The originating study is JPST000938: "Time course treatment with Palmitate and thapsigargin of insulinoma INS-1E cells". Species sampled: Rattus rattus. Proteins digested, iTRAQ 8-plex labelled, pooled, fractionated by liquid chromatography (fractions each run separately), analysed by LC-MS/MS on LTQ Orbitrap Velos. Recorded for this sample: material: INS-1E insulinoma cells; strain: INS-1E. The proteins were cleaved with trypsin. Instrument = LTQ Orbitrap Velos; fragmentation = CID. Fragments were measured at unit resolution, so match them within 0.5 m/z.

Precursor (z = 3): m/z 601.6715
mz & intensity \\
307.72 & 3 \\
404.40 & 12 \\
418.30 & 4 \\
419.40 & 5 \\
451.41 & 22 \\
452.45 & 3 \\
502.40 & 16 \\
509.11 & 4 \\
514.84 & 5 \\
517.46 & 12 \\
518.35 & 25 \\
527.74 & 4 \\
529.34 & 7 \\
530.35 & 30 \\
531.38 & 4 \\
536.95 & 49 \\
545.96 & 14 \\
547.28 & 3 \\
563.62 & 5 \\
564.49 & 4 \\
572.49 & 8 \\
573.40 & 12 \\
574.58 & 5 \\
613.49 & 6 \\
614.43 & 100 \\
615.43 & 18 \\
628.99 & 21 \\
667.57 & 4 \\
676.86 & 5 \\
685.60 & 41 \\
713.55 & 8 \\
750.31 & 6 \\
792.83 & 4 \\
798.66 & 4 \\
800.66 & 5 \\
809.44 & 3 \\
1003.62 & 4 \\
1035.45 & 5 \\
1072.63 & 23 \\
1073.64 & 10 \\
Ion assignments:
451.41 → y1
614.43 → y2
713.55 → y3
800.66 → y4
404.40 → b1
517.46 → b2
1003.62 → b7
502.40 → b7^2
545.96 → b8^2
676.86 → b10^2
685.60 → b4-H2O
1072.63 → b8-H2O
536.95 → b8-H2O^2
452.45 → y1 M+1
1073.64 → b8-H2O M+1
ID: (+304.21)-VIGEDGQSVYK(+304.21) [0.99]
Theoretical neutral mass: 1802.0035 Da
Mass error: -6.0 ppm
Cleavages seen: 6 of 10
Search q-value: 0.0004
Protein: Serine/threonine-protein kinase TBK1 (Tbk1, D4A7D3)
Position in protein: 144-154
Residues whose order the peaks leave open: G3-Q7